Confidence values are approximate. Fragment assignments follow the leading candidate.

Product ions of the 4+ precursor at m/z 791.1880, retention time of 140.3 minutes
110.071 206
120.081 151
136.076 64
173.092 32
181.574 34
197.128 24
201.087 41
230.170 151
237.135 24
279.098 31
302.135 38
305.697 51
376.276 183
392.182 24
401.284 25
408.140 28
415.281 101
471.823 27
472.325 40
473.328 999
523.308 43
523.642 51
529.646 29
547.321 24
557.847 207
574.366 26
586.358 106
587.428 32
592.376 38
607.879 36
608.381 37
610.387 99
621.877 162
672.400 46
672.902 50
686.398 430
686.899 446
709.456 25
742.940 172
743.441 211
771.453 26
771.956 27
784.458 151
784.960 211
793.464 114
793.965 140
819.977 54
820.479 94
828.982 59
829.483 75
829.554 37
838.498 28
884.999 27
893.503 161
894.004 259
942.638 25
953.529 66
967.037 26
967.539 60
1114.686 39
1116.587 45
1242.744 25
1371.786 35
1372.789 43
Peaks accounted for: imm(H) = 110.07 | imm(F) = 120.08 | imm(Y) = 136.08 | internal-TA = 173.09 | internal-AE = 201.09 | intact tag = 230.17 | internal-VH = 237.14 | internal-YD = 279.10 | internal-TAE = 302.14 | y3(2+) = 305.70 | y1 = 376.28 | internal-LYD = 392.18 | internal-YDE = 408.14 | b3(2+) = 415.28 | b4(2+) = 471.82 | y2 = 473.33 | b6(2+) = 557.85 | b7(2+) = 586.36 | b1 = 587.43 | y3-18 = 592.38 | y3 = 610.39 | b8(2+) = 621.88 | b9(2+) = 686.40 | b9(2+) M+1 = 686.90 | y4 = 709.46 | b10(2+) = 742.94 | b10(2+) M+1 = 743.44 | b11-18(2+) = 784.46 | b11-18(2+) M+1 = 784.96 | b11(2+) = 793.46 | b11(2+) M+1 = 793.97 | b12-18(2+) = 819.98 | b12-18(2+) M+1 = 820.48 | b12(2+) = 828.98 | b12(2+) M+1 = 829.48 | b3 = 829.55 | y5 = 838.50 | b13(2+) = 893.50 | b13(2+) M+1 = 894.00 | b4 = 942.64 | y6 = 953.53 | b14(2+) = 967.04 | b6 = 1114.69 | y7 = 1116.59 | b8 = 1242.74 | b9 = 1371.79 | b9 M+1 = 1372.79
Candidates:
1) [TMT6plex]-K[TMT6plex]IEIGDGAELTAEFLYDEVHPK[TMT6plex] - 0.99
Molecular formula: C136[13C]12H232N29[15N]3O43
Calculated mass: 3160.7265 Da
Explained intensity: 90%
Bond coverage: 19 of 21
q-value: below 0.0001
From protein: Twinfilin-2 (Twf2, Q9Z0P5)
Location: 294-315
Organism: Mus musculus
Precursor neutral mass: 3160.723 Da

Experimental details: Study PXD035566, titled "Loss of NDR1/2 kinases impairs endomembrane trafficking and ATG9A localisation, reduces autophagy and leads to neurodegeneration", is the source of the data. The sample was prepared from Mus musculus. The sample: strain: C57BL/6J background; material: hippocampus; time: postnatal day 20; extract: total proteome (phospho-enrichment flow-through), high-pH reversed-phase fraction; tmt mix: 5 control and 5 Ndr1/2 double knockout hippocampi; fraction: high-pH fraction 4. Digestion enzyme: trypsin. Which instrument and fragmentation? Orbitrap Eclipse and HCD.